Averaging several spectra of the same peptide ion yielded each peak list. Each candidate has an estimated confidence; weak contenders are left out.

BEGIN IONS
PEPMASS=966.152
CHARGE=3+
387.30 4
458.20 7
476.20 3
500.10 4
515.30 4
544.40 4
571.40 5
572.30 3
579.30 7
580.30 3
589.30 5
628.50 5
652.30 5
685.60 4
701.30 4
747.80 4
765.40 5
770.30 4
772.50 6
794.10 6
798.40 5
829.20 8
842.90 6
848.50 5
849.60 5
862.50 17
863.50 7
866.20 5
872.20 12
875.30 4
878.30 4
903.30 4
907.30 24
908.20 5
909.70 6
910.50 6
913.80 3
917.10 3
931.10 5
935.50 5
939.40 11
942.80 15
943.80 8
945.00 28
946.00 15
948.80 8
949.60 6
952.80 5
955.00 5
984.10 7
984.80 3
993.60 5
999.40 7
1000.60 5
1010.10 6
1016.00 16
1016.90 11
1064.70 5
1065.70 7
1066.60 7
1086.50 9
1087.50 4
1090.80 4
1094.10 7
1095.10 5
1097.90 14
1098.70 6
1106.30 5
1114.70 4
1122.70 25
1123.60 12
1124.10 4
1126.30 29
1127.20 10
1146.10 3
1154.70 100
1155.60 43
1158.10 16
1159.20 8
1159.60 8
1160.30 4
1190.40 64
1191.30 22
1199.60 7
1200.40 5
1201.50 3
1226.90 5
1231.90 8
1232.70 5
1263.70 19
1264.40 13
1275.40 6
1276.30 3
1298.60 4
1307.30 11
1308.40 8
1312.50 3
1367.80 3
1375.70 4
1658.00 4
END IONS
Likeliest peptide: IGISFAGGYM[Oxidation]AGVLC[Carbamidomethyl]AIISHPADVM[Oxidation]VSK
How sure: confident
Alternative assignments: nothing close
Calculated monoisotopic mass: 2895.4333 Da | Cleavages seen: 18 of 27 | Source protein: Probable mitochondrial phosphate carrier protein (SPBC1703.13c, Q9P7V8) | Position in protein: 221-248 | Taxon: Schizosaccharomyces pombe
Labelled peaks: 579.30 -> y5, 765.40 -> y7 +AD, 862.50 -> y8 +P, 999.40 -> y9 +H, 1086.50 -> y10 +S, 1199.60 -> y11 +I, 772.50 -> y14++ +C[Carbamidomethyl]AI, 829.20 -> y15++ +L, 907.30 -> y17++ +GV, 942.80 -> y18++ +A, 1016.00 -> y19++ +M[Oxidation], 1097.90 -> y20++ +Y, 1126.30 -> y21++ +G, 1154.70 -> y22++ +G, 1190.40 -> y23++ +A, 1263.70 -> y24++ +F, 1307.30 -> y25++ +S, 872.20 -> y25+++, 589.30 -> b6, 1159.60 -> b23++, 1375.70 -> b27++, 848.50 -> b9-H2O, 580.30 -> y5 isotope, 863.50 -> y8 isotope, 1000.60 -> y9 isotope, 1087.50 -> y10 isotope, 1200.40 -> y11 isotope

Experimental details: The sample material stems from Schizosaccharomyces pombe. Fragmentation technique: CID. Low-resolution MS/MS; allow 0.5 m/z on fragment masses.